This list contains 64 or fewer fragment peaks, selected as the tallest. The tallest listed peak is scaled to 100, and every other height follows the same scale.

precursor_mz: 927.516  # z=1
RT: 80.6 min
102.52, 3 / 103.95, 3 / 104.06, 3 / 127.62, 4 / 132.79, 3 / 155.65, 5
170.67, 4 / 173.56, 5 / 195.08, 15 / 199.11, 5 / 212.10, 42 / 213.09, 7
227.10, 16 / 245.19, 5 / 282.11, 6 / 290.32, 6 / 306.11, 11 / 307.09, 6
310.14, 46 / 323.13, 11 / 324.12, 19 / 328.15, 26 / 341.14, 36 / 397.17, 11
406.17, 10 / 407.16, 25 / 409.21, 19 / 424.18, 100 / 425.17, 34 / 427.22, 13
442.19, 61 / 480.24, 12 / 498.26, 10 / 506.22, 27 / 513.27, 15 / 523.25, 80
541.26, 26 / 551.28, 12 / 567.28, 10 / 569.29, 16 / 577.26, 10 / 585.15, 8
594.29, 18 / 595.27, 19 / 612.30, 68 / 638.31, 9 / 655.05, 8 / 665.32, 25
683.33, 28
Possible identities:
  NPETVAALL (prob. 99%)
Mods: none
Theoretical neutral mass: 926.5073 Da
Bond coverage: 6 of 8
Protein match: M-phase inducer phosphatase 3 (CDC25C, P30307)
Organism: Homo sapiens
Order not shown by the fragments: N1-P2
Explained peaks: 424.18 b4-H2O, 523.25 b5-H2O, 612.30 b6, 442.19 b4, 310.14 internal-PET-H2O, 212.10 b2, 341.14 b3, 425.17 b4-NH3, 683.33 b7, 541.26 b5, 328.15 internal-PET, 665.32 b7-H2O, 595.27 b6-NH3, 594.29 b6-H2O, 227.10 internal-PE, 569.29 internal-PETVAA, 513.27 a5, 427.22 internal-PETV, 498.26 internal-PETVA, 199.11 internal-PE-CO, 245.19 y2

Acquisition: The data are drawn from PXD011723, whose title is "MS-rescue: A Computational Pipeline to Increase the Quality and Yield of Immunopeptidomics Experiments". Material from Homo sapiens was analysed. Proteolytic digestion was not part of the sample preparation. MS/MS acquired on Orbitrap Fusion Lumos.